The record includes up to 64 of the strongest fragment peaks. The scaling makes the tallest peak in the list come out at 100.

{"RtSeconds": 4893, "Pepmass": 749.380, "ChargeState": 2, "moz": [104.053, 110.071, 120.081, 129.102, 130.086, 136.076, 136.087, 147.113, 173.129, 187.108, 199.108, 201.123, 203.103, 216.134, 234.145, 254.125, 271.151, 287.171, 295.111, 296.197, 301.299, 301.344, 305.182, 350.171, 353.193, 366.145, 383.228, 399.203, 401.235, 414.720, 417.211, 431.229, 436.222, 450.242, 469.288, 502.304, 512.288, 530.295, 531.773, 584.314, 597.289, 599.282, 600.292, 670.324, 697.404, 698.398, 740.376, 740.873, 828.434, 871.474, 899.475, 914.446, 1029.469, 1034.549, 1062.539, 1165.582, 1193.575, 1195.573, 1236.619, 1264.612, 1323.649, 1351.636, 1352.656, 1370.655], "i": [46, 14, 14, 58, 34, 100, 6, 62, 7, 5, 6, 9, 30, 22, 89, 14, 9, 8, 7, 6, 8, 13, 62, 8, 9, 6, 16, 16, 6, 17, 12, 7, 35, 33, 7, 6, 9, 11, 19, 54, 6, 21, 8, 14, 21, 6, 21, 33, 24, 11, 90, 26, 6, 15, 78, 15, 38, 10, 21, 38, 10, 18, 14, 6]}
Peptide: NRVVDLMAYMASK, confident
PTMs: none
Calculated mass: 1496.7480 Da
Backbone bonds with an ion: 10 of 12
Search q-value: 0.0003
Order not fixed by the main ion series: N1-R2
Fragment ions:
y1+: 147.11
y2+: 234.15
y3+: 305.18
y4+: 436.22
y5+: 599.28
y6+: 670.32
y8+: 914.45
y9+: 1029.47
b2+: 271.15
b4+: 469.29
b5+: 584.31
b6+: 697.40
b7+: 828.43
b7++: 414.72
b8+: 899.48
b8++: 450.24
b9+: 1062.54
b9++: 531.77
b10+: 1193.58
b10++: 597.29
b11+: 1264.61
b12+: 1351.64
y1-H2O+: 129.10
y1-NH3+: 130.09
y2-H2O+: 216.13
y3-H2O+: 287.17
b2-NH3+: 254.13
b3-NH3+: 353.19
a9+: 1034.55
a10+: 1165.58
a11+: 1236.62
a12+: 1323.65
prec-H2O++: 740.38
prec-NH3++: 740.87
internal-YM: 295.11
internal-MAY: 366.15
imm(M): 104.05
imm(Y): 136.08

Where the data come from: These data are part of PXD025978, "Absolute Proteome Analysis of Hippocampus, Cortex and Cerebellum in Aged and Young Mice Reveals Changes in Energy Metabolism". The specimen is from Mus musculus. The sample: strain: C57BL/10J; extract: SDS lysate, MED FASP LysC and trypsin digest. Cleaved with trypsin. Fragment spectra were generated by HCD and measured on Q Exactive HF.